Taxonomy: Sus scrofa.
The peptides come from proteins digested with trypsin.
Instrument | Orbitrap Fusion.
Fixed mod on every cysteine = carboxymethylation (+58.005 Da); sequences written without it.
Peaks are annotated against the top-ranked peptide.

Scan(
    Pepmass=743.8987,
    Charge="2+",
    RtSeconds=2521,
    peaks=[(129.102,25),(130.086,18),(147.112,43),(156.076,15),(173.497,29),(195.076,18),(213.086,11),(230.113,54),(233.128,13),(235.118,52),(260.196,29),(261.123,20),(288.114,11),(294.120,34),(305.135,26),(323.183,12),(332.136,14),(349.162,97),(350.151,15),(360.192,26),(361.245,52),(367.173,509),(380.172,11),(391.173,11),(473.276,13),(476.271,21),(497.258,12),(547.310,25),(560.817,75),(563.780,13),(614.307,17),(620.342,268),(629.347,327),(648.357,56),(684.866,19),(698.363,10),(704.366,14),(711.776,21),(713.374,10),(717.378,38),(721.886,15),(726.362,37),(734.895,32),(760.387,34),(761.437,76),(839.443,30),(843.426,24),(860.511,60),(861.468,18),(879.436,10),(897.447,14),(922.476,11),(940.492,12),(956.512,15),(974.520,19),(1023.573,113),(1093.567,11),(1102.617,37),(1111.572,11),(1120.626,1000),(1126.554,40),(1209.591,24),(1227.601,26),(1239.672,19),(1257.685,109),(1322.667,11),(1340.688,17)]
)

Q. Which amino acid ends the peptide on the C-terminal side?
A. Lysine, i.e. K.

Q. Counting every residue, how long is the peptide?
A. Number of residues: 13.

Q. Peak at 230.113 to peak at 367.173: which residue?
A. The gap amounts to 137.060; the matching residue is histidine (H) at residue mass 137.059.

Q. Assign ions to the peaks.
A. 147.11 [y1], 260.20 [y2], 361.25 [y3], 476.27 [y4], 547.31 [y5], 648.36 [y6], 761.44 [y7], 860.51 [y8], 1023.57 [y9], 1120.63 [y10], 560.82 [y10^2], 1257.69 [y11], 629.35 [y11^2], 230.11 [b2], 367.17 [b3], 726.36 [b6], 839.44 [b7], 940.49 [b8], 1126.55 [b10], 563.78 [b10^2], 1227.60 [b11], 614.31 [b11^2], 1340.69 [b12], 129.10 [y1-H2O], 130.09 [y1-NH3], 1102.62 [y10-H2O], 1239.67 [y11-H2O], 620.34 [y11-H2O^2], 684.87 [y12-NH3^2], 213.09 [b2-NH3], 349.16 [b3-H2O], 922.48 [b8-H2O], 497.26 [b9-H2O^2], 1209.59 [b11-H2O], 1322.67 [b12-H2O], 698.36 [a6], 734.90 [precursor-H2O^2], 233.13 [int PY-CO], 235.12 [int HP], 261.12 [int PY], 360.19 [int PYV], 473.28 [int PYVL]

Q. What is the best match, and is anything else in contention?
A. TQHPYVLTADTLK, 99%

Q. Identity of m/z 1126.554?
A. For m/z 1126.554, the assignment is b10: the first 10 residues (TQHPYVLTAD), charge 1+.

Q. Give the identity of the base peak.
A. Identity of m/z 1120.626: y10 - the last 10 residues (PYVLTADTLK), charge 1+.

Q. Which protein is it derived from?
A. Collagen alpha-3(VI) chain (COL6A3, A0A8D0XST9), residues 1918 to 1930 (other genes whose proteins hold it: 96).